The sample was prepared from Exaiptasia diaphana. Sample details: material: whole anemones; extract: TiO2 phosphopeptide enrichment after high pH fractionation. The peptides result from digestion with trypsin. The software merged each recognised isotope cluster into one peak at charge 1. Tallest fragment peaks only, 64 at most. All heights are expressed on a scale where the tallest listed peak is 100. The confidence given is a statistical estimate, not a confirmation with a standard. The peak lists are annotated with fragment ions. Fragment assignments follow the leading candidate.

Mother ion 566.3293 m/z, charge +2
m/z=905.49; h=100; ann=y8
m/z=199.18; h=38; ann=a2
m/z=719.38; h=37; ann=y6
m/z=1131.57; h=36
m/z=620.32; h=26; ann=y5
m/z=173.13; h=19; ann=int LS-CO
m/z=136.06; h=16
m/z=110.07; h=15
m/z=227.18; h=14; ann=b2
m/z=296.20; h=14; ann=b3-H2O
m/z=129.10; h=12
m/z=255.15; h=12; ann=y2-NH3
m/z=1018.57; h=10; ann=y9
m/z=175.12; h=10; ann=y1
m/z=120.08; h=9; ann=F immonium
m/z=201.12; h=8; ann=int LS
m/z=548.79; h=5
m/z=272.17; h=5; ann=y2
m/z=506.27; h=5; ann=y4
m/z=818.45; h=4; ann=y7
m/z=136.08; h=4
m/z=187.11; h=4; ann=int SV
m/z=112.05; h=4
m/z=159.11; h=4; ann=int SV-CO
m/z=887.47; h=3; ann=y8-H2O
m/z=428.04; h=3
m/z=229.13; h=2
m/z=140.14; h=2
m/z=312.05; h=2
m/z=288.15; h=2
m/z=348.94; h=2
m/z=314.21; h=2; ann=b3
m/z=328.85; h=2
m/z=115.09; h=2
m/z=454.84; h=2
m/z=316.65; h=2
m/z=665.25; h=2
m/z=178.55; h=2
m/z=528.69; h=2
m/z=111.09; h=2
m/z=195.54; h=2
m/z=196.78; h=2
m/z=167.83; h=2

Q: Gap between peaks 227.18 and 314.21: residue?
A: The gap amounts to 87.03; the matching residue is serine (S) at residue mass 87.03.

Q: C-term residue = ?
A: Residue: arginine (R).

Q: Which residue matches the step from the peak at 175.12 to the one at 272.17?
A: That is a gap of 97.05, so it matches proline (P) (residue mass 97.05).

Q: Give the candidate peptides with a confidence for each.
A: ILSVVNFSPR
Probability correct: 0.99

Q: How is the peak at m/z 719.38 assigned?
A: The identity of the m/z 719.38 peak is y6: the last 6 residues (VNFSPR), charge 1+.

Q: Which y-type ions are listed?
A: y1, y2, y4, y5, y6, y7, y8 and y9.

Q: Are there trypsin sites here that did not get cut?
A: Missed cleavages: none.

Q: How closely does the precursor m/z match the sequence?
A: The deviation from the calculated m/z of 566.3297 is -0.7 ppm.